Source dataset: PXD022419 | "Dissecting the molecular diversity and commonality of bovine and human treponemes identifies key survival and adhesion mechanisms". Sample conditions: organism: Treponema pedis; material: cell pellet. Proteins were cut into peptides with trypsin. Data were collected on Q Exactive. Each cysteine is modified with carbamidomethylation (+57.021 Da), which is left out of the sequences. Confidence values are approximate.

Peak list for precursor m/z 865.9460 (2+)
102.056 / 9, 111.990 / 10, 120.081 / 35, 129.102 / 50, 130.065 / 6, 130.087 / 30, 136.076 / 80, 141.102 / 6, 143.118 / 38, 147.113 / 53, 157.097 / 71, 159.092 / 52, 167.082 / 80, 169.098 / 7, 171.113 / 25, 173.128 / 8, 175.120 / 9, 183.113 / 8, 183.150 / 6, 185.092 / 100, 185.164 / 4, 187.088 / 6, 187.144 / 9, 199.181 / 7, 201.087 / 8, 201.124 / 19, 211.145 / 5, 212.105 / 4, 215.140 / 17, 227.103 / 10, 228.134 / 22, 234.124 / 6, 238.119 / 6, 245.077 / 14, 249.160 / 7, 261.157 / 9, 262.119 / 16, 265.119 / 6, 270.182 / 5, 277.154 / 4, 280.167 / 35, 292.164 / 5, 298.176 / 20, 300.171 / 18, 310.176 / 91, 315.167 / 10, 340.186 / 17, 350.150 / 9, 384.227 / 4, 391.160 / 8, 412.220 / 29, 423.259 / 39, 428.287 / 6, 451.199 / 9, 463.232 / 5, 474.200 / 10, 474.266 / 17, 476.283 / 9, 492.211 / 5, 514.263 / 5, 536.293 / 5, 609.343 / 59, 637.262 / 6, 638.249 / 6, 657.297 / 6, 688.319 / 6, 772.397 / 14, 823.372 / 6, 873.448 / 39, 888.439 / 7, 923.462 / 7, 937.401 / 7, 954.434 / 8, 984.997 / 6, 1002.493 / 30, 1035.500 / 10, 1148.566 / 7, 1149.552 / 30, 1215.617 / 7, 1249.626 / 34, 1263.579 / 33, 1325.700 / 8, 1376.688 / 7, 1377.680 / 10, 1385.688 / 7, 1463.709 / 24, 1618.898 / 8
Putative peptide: VAPSLNFETYWLYK
Confidence in the match: 0.99
Lower-ranked matches: none
PTMs: none
Calculated monoisotopic mass: 1729.8716 Da
Precursor error: +3.4 ppm
Cleavages seen: 11 of 13
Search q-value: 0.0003
From protein: Ribonucleoside-diphosphate reductase (nrdA, S6A803)
Residues the ladder does not order: V1-A2, L5-N6
Interpreted peaks: 310.176: y2, 136.076: immonium Y, 609.343: y4, 147.113: y1, 159.092: immonium W, 129.102: y1-H2O, 423.259: y3, 873.448: y6, 143.118: a2, 120.081: immonium F, 280.167: internal PSL-H2O, 130.087: y1-NH3, 1002.493: y7, 1149.552: y8, 412.220: internal PSLN, 171.113: b2, 1463.709: y11, 298.176: internal PSL, 772.397: y5, 315.167: internal SLN, 1377.680: y10 13C, 451.199: internal TYW, 102.056: immonium E, 391.160: internal NFE, 1376.688: y10, 463.232: internal YWL, 492.211: internal NFET, 292.164: y2-H2O